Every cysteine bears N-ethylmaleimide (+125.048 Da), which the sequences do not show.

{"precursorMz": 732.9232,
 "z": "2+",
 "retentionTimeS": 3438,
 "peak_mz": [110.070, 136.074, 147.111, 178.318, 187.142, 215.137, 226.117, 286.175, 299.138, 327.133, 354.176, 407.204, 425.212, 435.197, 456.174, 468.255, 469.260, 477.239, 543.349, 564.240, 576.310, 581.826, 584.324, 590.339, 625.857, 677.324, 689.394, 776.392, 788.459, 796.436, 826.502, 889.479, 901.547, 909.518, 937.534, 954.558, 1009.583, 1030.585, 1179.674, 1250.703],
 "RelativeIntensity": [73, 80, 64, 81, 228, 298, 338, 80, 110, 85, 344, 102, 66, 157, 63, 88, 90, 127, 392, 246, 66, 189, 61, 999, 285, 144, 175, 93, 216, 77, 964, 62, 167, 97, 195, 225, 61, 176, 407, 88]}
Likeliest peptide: TLAPQQPSVPSLVK 0.90
Formula: C66H113N17O20 | Theoretical neutral mass: 1463.8348 Da | Cleavages seen: 6 of 13 | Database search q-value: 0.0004 | Stretches of unproven order: T1-L2, P4-Q5, P7-V9, P10-V13
Assignments: 147.111 -> y1 | 187.142 -> a2 | 215.137 -> b2 | 226.117 -> int. PQ | 286.175 -> b3 | 354.176 -> int. PQQ | 425.212 -> int. APQQ | 543.349 -> y5 | 581.826 -> y11-17(2+) | 590.339 -> y11(2+) | 625.857 -> y12(2+) | 826.502 -> y8 | 937.534 -> y9-17 | 954.558 -> y9 | 1179.674 -> y11 | 1250.703 -> y12

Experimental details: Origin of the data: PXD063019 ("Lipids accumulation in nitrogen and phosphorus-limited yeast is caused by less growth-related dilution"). The study's record names Yarrowia lipolytica and Rhodotorula toruloides. Recorded for this sample: strain: IFO0880; material: cells; method: label-free data-dependent acquisition, Orbitrap Fusion Lumos. Cleavage enzyme: trypsin. Fragmentation | HCD.